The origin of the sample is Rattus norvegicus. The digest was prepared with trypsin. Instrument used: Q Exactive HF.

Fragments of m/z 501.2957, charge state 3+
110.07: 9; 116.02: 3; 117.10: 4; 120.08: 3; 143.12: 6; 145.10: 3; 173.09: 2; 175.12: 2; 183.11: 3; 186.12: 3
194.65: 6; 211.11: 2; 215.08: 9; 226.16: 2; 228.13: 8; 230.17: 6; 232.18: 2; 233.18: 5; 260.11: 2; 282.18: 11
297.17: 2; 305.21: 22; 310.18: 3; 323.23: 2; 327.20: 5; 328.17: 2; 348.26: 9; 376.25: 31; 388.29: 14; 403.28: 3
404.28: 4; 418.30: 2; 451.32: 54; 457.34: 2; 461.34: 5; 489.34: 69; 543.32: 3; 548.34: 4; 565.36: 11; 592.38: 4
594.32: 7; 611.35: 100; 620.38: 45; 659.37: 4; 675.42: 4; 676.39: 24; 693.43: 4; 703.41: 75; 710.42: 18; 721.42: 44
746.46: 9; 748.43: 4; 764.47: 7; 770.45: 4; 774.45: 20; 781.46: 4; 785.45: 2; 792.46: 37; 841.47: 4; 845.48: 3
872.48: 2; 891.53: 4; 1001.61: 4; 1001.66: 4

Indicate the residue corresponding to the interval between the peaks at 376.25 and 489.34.
Observed difference: 113.09. Matching residue: leucine or isoleucine (L/I). Residue mass: 113.08.

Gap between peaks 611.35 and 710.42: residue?
The match is valine (V): gap 99.07, residue mass 99.07.

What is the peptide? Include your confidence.
[TMTpro]-ALMTAVC[Carbamidomethyl]K[TMTpro]
Match confidence: 0.99

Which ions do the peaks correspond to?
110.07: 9 [?]; 116.02: 3 [?]; 117.10: 4 [?]; 120.08: 3 [?]; 143.12: 6 [?]; 145.10: 3 [int. TA-CO]; 173.09: 2 [int. TA]; 175.12: 2 [?]; 183.11: 3 [?]; 186.12: 3 [?]
194.65: 6 [?]; 211.11: 2 [?]; 215.08: 9 [?]; 226.16: 2 [y1 2+]; 228.13: 8 [?]; 230.17: 6 [?]; 232.18: 2 [?]; 233.18: 5 [?]; 260.11: 2 [int. VC[Carbamidomethyl]]; 282.18: 11 [?]
297.17: 2 [?]; 305.21: 22 [intact tag]; 310.18: 3 [?]; 323.23: 2 [?]; 327.20: 5 [?]; 328.17: 2 [?]; 348.26: 9 [a1]; 376.25: 31 [b1]; 388.29: 14 [?]; 403.28: 3 [?]
404.28: 4 [?]; 418.30: 2 [?]; 451.32: 54 [y1]; 457.34: 2 [?]; 461.34: 5 [a2]; 489.34: 69 [b2]; 543.32: 3 [?]; 548.34: 4 [?]; 565.36: 11 [?]; 592.38: 4 [a3]
594.32: 7 [y2-NH3]; 611.35: 100 [y2]; 620.38: 45 [b3]; 659.37: 4 [?]; 675.42: 4 [?]; 676.39: 24 [?]; 693.43: 4 [a4]; 703.41: 75 [b4-H2O]; 710.42: 18 [y3]; 721.42: 44 [b4]
746.46: 9 [?]; 748.43: 4 [?]; 764.47: 7 [a5]; 770.45: 4 [?]; 774.45: 20 [b5-H2O]; 781.46: 4 [y4]; 785.45: 2 [?]; 792.46: 37 [b5]; 841.47: 4 [?]; 845.48: 3 [?]
872.48: 2 [?]; 891.53: 4 [b6]; 1001.61: 4 [?]; 1001.66: 4 [?]

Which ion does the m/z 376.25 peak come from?
m/z 376.25: b1, the first residue (A), charge 1+.

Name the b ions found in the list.
b1, b2, b3, b4, b5 and b6.

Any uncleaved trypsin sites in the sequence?
Zero.